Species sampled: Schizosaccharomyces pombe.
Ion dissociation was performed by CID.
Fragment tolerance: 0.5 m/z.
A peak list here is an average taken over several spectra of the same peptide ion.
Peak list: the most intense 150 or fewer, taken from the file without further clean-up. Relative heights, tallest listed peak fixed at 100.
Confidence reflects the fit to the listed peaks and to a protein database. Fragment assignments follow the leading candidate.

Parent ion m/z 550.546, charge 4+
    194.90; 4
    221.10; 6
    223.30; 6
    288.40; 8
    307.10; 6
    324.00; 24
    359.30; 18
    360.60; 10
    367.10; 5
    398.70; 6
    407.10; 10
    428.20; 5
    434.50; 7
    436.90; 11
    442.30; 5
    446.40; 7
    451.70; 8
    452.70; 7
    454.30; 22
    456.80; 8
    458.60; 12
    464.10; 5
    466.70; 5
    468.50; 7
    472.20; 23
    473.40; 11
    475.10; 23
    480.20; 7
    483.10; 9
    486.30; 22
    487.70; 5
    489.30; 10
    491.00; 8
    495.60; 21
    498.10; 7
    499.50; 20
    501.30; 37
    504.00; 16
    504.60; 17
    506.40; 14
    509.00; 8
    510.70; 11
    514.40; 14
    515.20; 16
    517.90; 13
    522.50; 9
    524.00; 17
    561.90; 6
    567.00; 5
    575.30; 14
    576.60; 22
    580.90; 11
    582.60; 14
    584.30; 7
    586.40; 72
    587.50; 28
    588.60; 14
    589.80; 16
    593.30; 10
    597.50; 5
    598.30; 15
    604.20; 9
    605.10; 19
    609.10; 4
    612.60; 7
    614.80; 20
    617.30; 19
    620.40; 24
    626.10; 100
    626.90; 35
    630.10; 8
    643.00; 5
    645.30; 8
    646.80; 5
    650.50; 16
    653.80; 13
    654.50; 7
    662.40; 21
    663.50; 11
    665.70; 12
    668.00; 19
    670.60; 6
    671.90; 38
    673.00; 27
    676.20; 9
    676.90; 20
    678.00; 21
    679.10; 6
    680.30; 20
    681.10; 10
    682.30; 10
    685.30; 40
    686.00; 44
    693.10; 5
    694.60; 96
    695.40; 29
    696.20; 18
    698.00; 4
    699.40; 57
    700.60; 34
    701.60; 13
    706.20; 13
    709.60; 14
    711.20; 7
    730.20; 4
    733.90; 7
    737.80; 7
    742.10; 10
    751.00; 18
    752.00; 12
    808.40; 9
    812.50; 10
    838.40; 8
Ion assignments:
359.30	y3
472.20	y4
586.40	y5
699.40	y6
812.50	y7
808.40	y14++
671.90	y17+++
324.00	b2
584.30	b4
751.00	b12++
501.30	y13+++ or b12+++
575.30	b9++ or y10++
685.30	b11-H2O++ or y12-H2O++
694.60	y12++ or b11++
587.50	y5 isotope
700.60	y6 isotope
Hits:
  WHLM[Oxidation]NNHTVTHILNLALR 99%
Modifications: oxidation on M4 | Chemical formula: C98H155N31O25S | Calculated mass: 2198.1531 Da | Explained intensity: 30% | Cleavages seen: 8 of 17 | Source protein: Alanine--tRNA ligase (ala1, O13914) | Order taken from the database: L3-M4, N5-H11, A16-R18